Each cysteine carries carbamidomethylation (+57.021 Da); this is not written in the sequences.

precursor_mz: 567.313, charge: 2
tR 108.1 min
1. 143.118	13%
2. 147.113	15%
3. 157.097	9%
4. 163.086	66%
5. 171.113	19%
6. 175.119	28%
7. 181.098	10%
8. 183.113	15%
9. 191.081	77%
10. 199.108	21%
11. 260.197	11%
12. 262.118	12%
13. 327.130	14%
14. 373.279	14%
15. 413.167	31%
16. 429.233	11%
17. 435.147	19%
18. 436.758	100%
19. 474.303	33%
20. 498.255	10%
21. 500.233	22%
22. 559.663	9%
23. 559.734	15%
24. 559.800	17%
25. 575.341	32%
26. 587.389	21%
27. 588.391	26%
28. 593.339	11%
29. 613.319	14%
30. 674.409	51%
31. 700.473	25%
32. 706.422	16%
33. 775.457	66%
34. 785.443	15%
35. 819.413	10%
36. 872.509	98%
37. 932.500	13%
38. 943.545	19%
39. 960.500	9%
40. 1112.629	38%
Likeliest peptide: [Carbamyl]-FAPTVSDLLK
Certainty: 0.99
Also possible: -
PTMs: carbamylation on the N-terminus
Chemical formula: C52H84N12O16
Theoretical neutral mass: 1132.6128 Da
Bonds covered: 8 of 9
Stretches of unproven order: S6-D7
Interpreted peaks: y(8)^2+ 436.76, y(8) 872.51, b(1) 191.08, a(1) 163.09, y(7) 775.46, y(6) 674.41, y(5) 575.34, int(PTVSD) 500.23, int(PT) 199.11, int(PT-CO) 171.11, y(9) 943.55, y(1) 147.11, int(PTVSDL) 613.32, y(3) 373.28, b(2) 262.12, int(SDLL) 429.23, y(2) 260.20, int(PT-H2O) 181.10

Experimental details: The sample material stems from Homo sapiens. Conditions of this sample: strain: NB4; material: cells; medium: RPMI-1640; method: label-free nanoLC-MS/MS, Q Exactive, Top10 HCD. The proteins were cleaved with trypsin. Ion dissociation was performed by HCD.